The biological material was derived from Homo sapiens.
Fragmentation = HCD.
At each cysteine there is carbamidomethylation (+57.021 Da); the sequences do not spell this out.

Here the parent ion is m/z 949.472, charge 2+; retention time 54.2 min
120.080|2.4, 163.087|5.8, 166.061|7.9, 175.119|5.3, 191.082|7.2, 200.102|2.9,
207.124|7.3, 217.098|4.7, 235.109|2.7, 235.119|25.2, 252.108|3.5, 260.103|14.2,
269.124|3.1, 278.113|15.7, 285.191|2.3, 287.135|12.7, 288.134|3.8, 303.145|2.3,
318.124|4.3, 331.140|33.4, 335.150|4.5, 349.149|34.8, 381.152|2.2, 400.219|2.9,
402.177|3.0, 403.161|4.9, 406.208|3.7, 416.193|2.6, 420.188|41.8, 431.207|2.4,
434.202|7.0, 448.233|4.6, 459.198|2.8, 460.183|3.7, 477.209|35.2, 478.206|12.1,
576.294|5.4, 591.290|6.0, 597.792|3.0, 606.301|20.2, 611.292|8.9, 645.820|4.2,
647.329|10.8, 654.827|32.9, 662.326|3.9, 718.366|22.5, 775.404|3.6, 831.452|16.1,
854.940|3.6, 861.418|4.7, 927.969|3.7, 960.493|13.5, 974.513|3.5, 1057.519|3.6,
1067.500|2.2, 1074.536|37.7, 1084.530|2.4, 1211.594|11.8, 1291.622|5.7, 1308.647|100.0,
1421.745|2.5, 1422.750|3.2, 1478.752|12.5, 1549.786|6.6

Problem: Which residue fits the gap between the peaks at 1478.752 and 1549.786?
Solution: Delta = 71.034; match: alanine (A) (residue mass 71.037).

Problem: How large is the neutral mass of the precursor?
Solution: The m/z less the proton mass (1.00728), all multiplied by 2, is 1896.929 Da.

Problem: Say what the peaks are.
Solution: y11 = 1308.647, b4 = 420.188, y9 = 1074.536, b5 = 477.209, b3 = 349.149, b3-H2O = 331.140, y11^2+ = 654.827, int(PH) = 235.119, y6 = 718.366, y10^2+ = 606.301, y7 = 831.452, b2 = 278.113, b2-H2O = 260.103, y8 = 960.493, int(SAAG) = 287.135, y13 = 1478.752, int(PHNE) = 478.206, y10 = 1211.594, y5 = 647.329, int(PH-CO) = 207.124, b1 = 191.082, y14 = 1549.786, int(PHNEI) = 591.290, a1 = 163.087, y11-NH3 = 1291.622, y4 = 576.294, y1 = 175.119, y3 = 448.233, y2 = 335.150, y2-NH3 = 318.124, y11-H2O^2+ = 645.820, int(PHNEIA) = 662.326, y9-NH3 = 1057.519, y14^2+ = 775.404, int(HN) = 252.108, b4-H2O = 402.177, y10-NH3^2+ = 597.792, int(AQ) = 200.102, b5-H2O = 459.198, imm(F) = 120.080, y3-NH3 = 431.207, b10 = 1067.500, int(HNE) = 381.152

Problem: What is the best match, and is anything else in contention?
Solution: {"(carb)-FSAAGLPHNEIAAQICR": "99%"}